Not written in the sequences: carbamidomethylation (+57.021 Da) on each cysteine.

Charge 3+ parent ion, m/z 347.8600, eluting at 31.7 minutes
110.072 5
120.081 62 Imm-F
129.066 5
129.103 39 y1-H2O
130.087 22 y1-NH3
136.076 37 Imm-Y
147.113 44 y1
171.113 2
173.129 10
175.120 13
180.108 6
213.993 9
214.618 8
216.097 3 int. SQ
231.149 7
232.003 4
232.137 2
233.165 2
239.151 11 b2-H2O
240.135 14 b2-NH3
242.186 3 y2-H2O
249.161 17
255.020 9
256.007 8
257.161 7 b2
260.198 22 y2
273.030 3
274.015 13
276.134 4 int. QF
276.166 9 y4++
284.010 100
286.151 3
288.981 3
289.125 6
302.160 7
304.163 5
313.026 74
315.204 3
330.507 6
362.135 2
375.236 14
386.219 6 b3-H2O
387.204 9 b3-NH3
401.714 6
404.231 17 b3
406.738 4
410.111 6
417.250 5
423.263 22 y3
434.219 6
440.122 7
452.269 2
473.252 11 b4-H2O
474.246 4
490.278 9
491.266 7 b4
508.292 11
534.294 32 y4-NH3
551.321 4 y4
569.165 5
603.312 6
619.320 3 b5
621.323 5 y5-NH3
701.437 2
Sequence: KQFSQYIK
How sure: 0.90
Modified residues: none; Precursor mass error: -7.0 ppm; Matched intensity: 48%; Order not shown by the fragments: K1-Q2

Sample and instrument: Source organism: Homo sapiens. enzyme=trypsin. Fragmentation method: HCD.